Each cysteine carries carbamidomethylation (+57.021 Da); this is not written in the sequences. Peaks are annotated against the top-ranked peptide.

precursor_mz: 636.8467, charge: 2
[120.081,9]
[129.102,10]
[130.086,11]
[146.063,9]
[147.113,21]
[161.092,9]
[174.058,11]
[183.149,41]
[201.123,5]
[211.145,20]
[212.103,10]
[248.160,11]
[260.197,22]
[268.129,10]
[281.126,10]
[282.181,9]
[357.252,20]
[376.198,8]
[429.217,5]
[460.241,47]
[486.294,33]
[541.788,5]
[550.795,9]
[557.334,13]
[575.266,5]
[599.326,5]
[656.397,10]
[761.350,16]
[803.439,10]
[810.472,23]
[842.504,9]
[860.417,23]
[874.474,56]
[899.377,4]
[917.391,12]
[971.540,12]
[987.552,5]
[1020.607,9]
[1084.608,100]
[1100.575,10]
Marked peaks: [(147.113, "y1 +K"), (260.197, "y2 +L"), (486.294, "y4 +PE"), (557.334, "y5 +A"), (656.397, "y6 +V"), (803.439, "y7 +M[Oxidation]"), (874.474, "y8 +A"), (987.552, "y9 +I"), (1084.608, "y10 +P"), (129.102, "y1-H2O"), (130.086, "y1-NH3"), (810.472, "y8-CH4SO"), (429.217, "y8-NH3++"), (1020.607, "y10-CH4SO"), (268.129, "b3-H2O"), (161.092, "a2"), (183.149, "internal PI-CO"), (211.145, "internal PI"), (282.181, "internal PIA"), (599.326, "internal PIAM[Oxidation]VA")]
Peptide candidates: {"STPIAM[Oxidation]VAPELK": 0.99}
Modifications: oxidation on M6
Calculated monoisotopic mass: 1271.6795 Da
Mass error: -0.5 ppm
Explained intensity: 63%

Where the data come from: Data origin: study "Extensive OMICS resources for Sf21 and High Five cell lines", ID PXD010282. Species listed for the study: Spodoptera frugiperda and Trichoplusia ni. Experimental condition: strain: High Five; material: cells; extract: tryptic peptides, high pH reversed-phase prefractionated; method: MaxQuant Andromeda peak list, HCD FTMS. Cleaved with trypsin. The software merged each recognised isotope cluster into one peak at charge 1.